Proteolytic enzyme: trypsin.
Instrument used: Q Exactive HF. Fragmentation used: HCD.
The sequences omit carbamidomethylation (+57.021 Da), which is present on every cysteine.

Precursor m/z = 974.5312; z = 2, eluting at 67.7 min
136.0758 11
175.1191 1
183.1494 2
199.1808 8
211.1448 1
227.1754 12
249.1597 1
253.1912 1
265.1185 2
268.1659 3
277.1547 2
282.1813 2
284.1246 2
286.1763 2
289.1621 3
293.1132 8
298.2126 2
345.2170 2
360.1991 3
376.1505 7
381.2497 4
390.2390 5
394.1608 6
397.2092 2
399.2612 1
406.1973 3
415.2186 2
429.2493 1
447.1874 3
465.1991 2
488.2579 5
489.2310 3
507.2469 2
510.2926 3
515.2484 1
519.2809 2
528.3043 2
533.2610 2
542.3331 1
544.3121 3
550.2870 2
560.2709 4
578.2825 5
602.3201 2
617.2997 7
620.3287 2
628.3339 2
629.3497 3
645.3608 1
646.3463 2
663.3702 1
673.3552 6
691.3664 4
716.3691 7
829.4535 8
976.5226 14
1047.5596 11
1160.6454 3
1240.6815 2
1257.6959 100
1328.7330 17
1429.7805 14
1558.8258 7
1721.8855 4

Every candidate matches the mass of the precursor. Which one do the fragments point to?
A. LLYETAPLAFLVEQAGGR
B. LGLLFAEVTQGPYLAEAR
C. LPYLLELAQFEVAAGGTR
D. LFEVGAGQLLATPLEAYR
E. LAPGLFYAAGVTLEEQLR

Answer: A

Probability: 99%
Peak labels: y12+ = 1257.6959 | y13+ = 1328.7330 | y9+ = 976.5226 | y14+ = 1429.7805 | b2+ = 227.1754 | imm(Y) = 136.0758 | y10+ = 1047.5596 | y8+ = 829.4535 | a2+ = 199.1808 | int(YE) = 293.1132 | int(YET-H2O) = 376.1505 | y6+ = 617.2997 | y7+ = 716.3691 | y15+ = 1558.8258 | int(YET) = 394.1608 | b6-H2O+ = 673.3552 | b3+ = 390.2390 | y5+ = 488.2579 | y16+ = 1721.8855 | b6+ = 691.3664 | y12++ = 629.3497 | int(LYE) = 406.1973 | y11+ = 1160.6454 | y3+ = 289.1621 | y4+ = 360.1991 | int(LY) = 277.1547 | b4+ = 519.2809 | int(YETA) = 465.1991 | int(YE-CO) = 265.1185 | b5-H2O+ = 602.3201 | b5+ = 620.3287 | int(APL) = 282.1813 | int(PL-CO) = 183.1494 | int(LYET) = 507.2469 | int(PLAF) = 429.2493 | int(LY-CO) = 249.1597 | a6+ = 663.3702 | int(PL) = 211.1448 | y1+ = 175.1191 | int(PLAFL) = 542.3331